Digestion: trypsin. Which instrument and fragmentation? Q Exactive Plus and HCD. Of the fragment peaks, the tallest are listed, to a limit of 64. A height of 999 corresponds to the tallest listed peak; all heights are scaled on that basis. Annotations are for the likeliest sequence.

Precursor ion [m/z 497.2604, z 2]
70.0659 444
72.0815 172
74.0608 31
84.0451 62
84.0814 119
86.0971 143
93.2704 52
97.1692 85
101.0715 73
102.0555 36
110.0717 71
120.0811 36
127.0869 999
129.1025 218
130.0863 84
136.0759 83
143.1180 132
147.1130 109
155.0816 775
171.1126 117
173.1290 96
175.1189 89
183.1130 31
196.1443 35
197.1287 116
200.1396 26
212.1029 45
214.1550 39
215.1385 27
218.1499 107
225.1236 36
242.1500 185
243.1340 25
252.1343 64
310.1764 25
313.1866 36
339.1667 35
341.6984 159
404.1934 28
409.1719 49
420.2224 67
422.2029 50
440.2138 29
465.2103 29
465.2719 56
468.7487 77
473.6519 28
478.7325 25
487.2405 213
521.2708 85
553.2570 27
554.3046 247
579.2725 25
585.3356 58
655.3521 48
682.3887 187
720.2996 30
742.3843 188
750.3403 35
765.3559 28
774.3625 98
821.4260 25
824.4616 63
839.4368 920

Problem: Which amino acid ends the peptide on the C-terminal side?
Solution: R (arginine).

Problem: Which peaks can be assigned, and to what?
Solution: y1 175.1189, y5 554.3046, y6 655.3521, y7 742.3843, y8 839.4368, y8²⁺ 420.2224, y9²⁺ 468.7487, b2 155.0816, b3 252.1343, b4 339.1667, b5 440.2138, y8-H2O 821.4260, b5-H2O 422.2029, a2 127.0869, internal PN 212.1029, immonium P 70.0659, immonium T 74.0608

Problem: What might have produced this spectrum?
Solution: GPPSTPNAPR
Conf.: high

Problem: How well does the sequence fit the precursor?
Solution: Theoretical m/z = 497.2592, thus error = +2.3 ppm.